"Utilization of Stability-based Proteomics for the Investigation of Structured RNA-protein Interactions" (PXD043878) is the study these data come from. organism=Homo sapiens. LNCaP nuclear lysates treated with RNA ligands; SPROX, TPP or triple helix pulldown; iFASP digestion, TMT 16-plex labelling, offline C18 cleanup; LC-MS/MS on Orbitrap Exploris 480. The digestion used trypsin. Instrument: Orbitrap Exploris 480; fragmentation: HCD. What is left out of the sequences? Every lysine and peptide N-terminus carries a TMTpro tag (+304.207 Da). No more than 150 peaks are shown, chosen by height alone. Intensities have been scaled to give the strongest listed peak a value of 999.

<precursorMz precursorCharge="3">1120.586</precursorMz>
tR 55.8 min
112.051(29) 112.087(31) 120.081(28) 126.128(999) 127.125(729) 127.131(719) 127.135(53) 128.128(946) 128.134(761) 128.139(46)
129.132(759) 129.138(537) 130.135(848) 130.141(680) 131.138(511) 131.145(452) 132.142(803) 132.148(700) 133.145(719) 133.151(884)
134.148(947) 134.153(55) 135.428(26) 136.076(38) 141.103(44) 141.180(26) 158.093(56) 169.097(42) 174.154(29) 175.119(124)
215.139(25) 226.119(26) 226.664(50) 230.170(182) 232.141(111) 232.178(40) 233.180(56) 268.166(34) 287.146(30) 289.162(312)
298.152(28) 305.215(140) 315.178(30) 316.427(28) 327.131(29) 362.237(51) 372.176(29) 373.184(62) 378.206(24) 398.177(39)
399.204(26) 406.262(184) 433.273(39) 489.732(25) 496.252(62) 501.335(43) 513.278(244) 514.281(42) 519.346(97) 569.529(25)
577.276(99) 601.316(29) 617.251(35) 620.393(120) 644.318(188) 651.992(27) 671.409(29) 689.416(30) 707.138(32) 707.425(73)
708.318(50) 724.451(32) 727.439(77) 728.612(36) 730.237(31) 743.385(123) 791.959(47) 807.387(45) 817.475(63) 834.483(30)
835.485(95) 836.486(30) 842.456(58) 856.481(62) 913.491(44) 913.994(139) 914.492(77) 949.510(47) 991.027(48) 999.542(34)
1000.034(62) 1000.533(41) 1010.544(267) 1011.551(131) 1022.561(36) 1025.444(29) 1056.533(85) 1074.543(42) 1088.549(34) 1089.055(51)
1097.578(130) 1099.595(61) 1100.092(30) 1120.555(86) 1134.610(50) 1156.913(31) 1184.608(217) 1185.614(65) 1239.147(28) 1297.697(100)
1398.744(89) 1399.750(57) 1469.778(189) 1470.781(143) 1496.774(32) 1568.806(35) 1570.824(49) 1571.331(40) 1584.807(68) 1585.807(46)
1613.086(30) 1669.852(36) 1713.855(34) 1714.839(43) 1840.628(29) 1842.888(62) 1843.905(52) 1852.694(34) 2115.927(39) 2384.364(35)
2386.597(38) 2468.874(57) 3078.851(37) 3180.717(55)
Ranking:
- TITSQWKEEDATLSSPAVVMPTM(ox)GR, almost certain
Modified residues: oxidation on M23
Formula: C133[13C]14H241N33[15N]4O47S2
Calculated mass: 3358.7398 Da
Bonds covered: 17 of 24
Organism: Homo sapiens
Peaks accounted for:
175.12: y1
232.14: y2
577.28: y5
708.32: y6
807.39: y7
1074.54: y10
406.26: b1
519.35: b2
620.39: b3
707.43: b4
835.49: b5
727.44: b7++
791.96: b8++
856.48: b9++
913.99: b10++
949.51: b11++
1000.03: b12++
158.09: y1-NH3
315.18: y3-CH4SO
513.28: y5-CH4SO
644.32: y6-CH4SO
743.39: y7-CH4SO
842.46: y8-CH4SO
913.49: y9-CH4SO
1010.54: y10-CH4SO
1056.53: y10-H2O
1097.58: y11-CH4SO
1184.61: y12-CH4SO
1297.70: y13-CH4SO
1398.74: y14-CH4SO
1469.78: y15-CH4SO
1713.86: y17-CH4SO
1842.89: y18-CH4SO
501.34: b2-H2O
689.42: b4-H2O
817.48: b5-H2O
991.03: b12-H2O++
1134.61: b15-H2O++
1584.81: b24-NH3++
268.17: internal PAV
834.48: internal SQWK
112.09: imm R-NH3
305.22: tag ion
126.13: reporter
127.13: reporter
127.13: reporter
127.14: reporter
128.13: reporter
128.13: reporter
128.14: reporter
129.13: reporter
129.14: reporter
130.14: reporter
130.14: reporter
131.14: reporter
131.15: reporter
132.14: reporter
132.15: reporter
133.15: reporter
133.15: reporter
134.15: reporter
134.15: reporter
514.28: y5-CH4SO 13C
836.49: b5 13C
914.49: b10++ 13C
1000.53: b12++ 13C
1011.55: y10-CH4SO 13C
1185.61: y12-CH4SO 13C
1399.75: y14-CH4SO 13C
1470.78: y15-CH4SO 13C
1843.91: y18-CH4SO 13C